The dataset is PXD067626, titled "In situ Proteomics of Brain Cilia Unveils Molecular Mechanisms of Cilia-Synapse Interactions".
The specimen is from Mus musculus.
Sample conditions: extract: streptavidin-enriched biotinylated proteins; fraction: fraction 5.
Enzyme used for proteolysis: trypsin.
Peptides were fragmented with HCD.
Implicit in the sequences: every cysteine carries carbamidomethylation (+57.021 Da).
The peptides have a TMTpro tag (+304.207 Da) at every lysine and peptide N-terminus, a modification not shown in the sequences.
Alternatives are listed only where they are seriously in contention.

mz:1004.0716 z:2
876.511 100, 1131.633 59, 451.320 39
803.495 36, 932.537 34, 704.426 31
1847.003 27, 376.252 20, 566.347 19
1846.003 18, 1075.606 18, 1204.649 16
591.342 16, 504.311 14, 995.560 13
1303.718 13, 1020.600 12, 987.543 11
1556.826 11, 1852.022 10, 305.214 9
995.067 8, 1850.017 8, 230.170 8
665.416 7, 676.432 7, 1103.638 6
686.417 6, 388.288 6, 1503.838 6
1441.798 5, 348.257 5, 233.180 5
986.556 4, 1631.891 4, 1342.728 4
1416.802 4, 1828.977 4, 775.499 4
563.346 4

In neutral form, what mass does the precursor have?
Multiplying (m/z − 1.00728) by 2 gives a neutral mass of 2006.129 Da.

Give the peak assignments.
y5 (876.51) | b8 (1131.63) | y1 (451.32) | b5 (803.50) | b6 (932.54) | b4 (704.43) | b1 (376.25) | y2 (566.35) | y7 (1075.61) | y8 (1204.65) | b3 (591.34) | b2 (504.31) | prec-NH3^2 (995.56) | y9 (1303.72) | y6-NH3 (987.54) | b12 (1556.83) | intact tag (305.21) | prec-H2O^2 (995.07) | y3 (665.42) | a4 (676.43) | a8 (1103.64) | b4-H2O (686.42) | y11 (1503.84) | b11 (1441.80) | a1 (348.26) | b7-NH3 (986.56) | y12 (1631.89) | b10 (1342.73) | y10 (1416.80) | a5 (775.50) | a3 (563.35)

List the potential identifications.
AQSLVEAQPNVDK
Conf.: near certain